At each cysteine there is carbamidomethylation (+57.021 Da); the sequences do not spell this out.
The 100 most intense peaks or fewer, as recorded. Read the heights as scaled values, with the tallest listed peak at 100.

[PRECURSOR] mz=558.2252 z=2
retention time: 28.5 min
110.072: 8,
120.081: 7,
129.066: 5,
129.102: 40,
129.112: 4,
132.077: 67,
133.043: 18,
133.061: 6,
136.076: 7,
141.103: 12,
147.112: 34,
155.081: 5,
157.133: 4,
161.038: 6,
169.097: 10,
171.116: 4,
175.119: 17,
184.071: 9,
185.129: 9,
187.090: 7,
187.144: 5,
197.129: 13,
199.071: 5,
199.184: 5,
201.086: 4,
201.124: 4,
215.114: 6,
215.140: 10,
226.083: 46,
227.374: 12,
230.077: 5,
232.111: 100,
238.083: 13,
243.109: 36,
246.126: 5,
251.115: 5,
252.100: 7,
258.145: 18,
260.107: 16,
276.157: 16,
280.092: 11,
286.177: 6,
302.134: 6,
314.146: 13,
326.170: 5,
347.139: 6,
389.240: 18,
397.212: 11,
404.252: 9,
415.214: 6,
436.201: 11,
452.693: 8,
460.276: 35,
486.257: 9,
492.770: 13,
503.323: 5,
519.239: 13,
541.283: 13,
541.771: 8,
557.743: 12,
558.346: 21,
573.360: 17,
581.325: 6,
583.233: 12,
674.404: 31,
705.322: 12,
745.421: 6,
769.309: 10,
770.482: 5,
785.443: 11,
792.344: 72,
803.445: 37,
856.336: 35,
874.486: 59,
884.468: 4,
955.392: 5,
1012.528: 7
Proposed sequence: CVSWM[Oxidation]CTR
Assignment confidence: 0.99
Not ruled out: none
Calculated mass: 1114.4358 Da
Precursor mass error: +0.0 ppm
Explained intensity: 26%
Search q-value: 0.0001
Organism: Homo sapiens
Order not shown by the fragments: C1-V2, C6-T7
Peak labels: y1 +R at 175.119, y3 +CT at 436.201, y4 +M[Oxidation] at 583.233, y5 +W at 769.309, y6 +S at 856.336, b2 +CV at 260.107, b3 +S at 347.139, y6-CH4SO at 792.344, a1 at 133.043, a2 at 232.111, immonium R at 129.112

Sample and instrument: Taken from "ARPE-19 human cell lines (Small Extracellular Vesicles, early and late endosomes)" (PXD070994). Sample source (organism): Homo sapiens. Experimental condition: strain: ARPE-19; material: late endosomes; genotype: wild type. The proteins were cleaved with trypsin. The instrument used was Q Exactive HF.